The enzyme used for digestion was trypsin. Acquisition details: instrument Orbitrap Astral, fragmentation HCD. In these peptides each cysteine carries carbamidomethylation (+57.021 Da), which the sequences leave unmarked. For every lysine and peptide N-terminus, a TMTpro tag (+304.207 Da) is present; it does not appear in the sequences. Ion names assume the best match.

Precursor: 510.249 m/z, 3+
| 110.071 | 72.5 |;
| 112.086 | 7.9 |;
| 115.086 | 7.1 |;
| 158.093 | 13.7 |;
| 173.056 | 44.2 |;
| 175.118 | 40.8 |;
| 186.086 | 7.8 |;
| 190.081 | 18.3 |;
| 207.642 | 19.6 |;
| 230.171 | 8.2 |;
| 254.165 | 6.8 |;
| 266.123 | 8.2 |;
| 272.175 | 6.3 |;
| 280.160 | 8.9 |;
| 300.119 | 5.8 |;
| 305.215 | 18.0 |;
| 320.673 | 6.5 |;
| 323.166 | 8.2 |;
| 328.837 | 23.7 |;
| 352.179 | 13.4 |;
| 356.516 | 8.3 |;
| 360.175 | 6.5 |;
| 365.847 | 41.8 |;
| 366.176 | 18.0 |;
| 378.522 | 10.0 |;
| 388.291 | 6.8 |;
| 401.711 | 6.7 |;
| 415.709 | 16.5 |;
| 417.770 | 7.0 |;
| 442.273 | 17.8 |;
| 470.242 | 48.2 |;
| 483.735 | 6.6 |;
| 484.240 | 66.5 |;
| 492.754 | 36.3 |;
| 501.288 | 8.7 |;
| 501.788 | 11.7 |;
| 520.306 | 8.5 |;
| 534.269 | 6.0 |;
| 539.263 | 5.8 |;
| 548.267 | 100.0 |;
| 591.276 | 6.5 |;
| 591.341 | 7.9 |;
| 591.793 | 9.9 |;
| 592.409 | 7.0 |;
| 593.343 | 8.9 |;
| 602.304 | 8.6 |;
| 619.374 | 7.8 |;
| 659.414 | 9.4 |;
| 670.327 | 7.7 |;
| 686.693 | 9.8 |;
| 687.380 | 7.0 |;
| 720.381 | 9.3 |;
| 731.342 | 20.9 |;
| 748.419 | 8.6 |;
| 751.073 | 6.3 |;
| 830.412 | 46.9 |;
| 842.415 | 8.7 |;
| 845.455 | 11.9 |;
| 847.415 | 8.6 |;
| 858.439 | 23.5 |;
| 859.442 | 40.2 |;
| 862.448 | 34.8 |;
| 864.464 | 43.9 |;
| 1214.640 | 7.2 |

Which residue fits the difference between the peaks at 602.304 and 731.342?
The two peaks differ by 129.038; this matches glutamate (E), residue mass 129.043.

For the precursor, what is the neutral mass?
Taking the proton mass 1.00728 off the m/z and then multiplying by 3 gives 1527.725 Da.

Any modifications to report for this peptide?
No reportable modification.

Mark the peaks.
110.071 is imm(H) | 173.056 is y2-NH3 | 190.081 is y2 | 305.215 is intact tag | 366.176 is b3²⁺ | 415.709 is b4²⁺ | 442.273 is b1 | 484.240 is b5²⁺ | 539.263 is b6-H2O²⁺ | 548.267 is b6²⁺ | 602.304 is b2 | 670.327 is b8²⁺ | 731.342 is b3 | 830.412 is b4

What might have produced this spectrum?
HCEVHQMIGN
Certainty: 0.99

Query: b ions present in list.
b1, b2, b3, b4, b5, b6 and b8.

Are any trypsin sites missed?
No missed sites.

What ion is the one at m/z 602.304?
You are looking at b2 at m/z 602.304, which corresponds to the first 2 residues (HC), charge 1+.

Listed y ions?
y2.